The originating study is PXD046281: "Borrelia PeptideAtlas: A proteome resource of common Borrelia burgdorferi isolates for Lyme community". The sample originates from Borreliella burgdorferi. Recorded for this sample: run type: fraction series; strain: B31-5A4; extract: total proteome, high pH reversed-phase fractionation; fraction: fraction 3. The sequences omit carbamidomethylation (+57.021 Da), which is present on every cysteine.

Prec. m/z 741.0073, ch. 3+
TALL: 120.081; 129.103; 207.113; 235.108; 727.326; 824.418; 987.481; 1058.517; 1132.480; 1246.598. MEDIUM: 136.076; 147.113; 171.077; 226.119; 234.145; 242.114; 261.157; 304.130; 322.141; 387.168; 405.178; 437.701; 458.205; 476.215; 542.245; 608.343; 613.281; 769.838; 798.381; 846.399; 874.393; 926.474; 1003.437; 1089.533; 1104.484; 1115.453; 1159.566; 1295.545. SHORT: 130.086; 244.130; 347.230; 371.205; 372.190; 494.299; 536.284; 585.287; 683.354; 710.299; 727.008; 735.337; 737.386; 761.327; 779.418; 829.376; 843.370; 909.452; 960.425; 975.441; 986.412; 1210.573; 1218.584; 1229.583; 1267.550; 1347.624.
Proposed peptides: {"(ac)-NRN(deam)NANFEEYKDFFQNK": "35%", "(ac)-NRNN(deam)ANFEEYKDFFQNK": "30%", "(ac)-N(deam)RNNANFEEYKDFFQNK": "30%"}
Neutral mass: 2220.000 Da
Fragment assignments, taking the likeliest candidate: y1 +K 147.113; y2 +N 261.157; y4 +FQ 536.284; y5 +F 683.354; y6 +D 798.381; y7 +K 926.474; y8 +Y 1089.533; y9 +E 1218.584; y10 +E 1347.624; b4 542.245; b5 +A 613.281; b6 +N 727.326; b7 +F 874.393; b7++ 437.701; b8 +E 1003.437; b9 +E 1132.480; b10 +Y 1295.545; b12++ +KD 769.838; b13++ +F 843.370; y1-H2O 129.103; y1-NH3 130.086; y2-NH3 244.130; y3-H2O 371.205; y3-NH3 372.190; y7-NH3 909.452; b6-NH3 710.299; b8-NH3 986.412; b9-NH3 1115.453; b12-NH3++ 761.327; a5 585.287; a7 846.399; a8 975.441; a9 1104.484; a10 1267.550; precursor-NH3+++ 735.337; F immonium 120.081; Y immonium 136.076